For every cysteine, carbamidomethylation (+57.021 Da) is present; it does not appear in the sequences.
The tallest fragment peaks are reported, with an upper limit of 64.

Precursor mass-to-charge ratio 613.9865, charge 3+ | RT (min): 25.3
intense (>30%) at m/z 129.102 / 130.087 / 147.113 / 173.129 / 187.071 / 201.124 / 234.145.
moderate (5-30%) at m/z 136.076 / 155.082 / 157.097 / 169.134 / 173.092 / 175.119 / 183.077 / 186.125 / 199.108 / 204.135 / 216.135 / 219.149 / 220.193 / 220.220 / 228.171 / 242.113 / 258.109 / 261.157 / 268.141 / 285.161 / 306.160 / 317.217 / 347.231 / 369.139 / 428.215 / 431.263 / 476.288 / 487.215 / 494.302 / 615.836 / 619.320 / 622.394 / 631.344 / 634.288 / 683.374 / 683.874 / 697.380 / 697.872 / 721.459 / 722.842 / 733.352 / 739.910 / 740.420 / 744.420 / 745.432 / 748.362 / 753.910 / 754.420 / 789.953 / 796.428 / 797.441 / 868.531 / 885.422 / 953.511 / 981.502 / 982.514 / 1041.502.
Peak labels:
129.102  y1-H2O+
234.145  y2+
147.113  y1+
130.087  y1-NH3+
622.394  y5+
494.302  y4+
173.092  a2+
183.077  b2-H2O+
216.135  y2-H2O+
721.459  y6+
369.139  b4-H2O+
347.231  y3+
258.109  b3+
868.531  y7+
476.288  y4-H2O+
Possible peptides:
1. EAGEVKDDGAFVKFLSK, probability 99%
Chemical formula: C83H130N20O27; Theoretical neutral mass: 1838.9414 Da; Intensity explained: 37%; Cleavages seen: 8 of 16; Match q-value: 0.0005; Protein match: Large ribosomal subunit protein uL16 (RPL10, P41805); Protein positions: 186-202; Precursor neutral mass: 1838.938 Da; Stretches of unproven order: E1-G3, E4-A10

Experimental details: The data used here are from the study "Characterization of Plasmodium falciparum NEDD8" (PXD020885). The sample was taken from Saccharomyces cerevisiae. Recorded for this sample: strain: BY4741; material: anti-HA immunoprecipitate of cell lysate; genotype: rub1 deletion expressing HA-tagged yeast Rub1; treatment: anti-HA immunoprecipitation; medium: YPD; extract: in-gel tryptic digest. The protein sample was treated with trypsin for digestion. The instrument in this experiment was Q Exactive HF; ions were fragmented by HCD.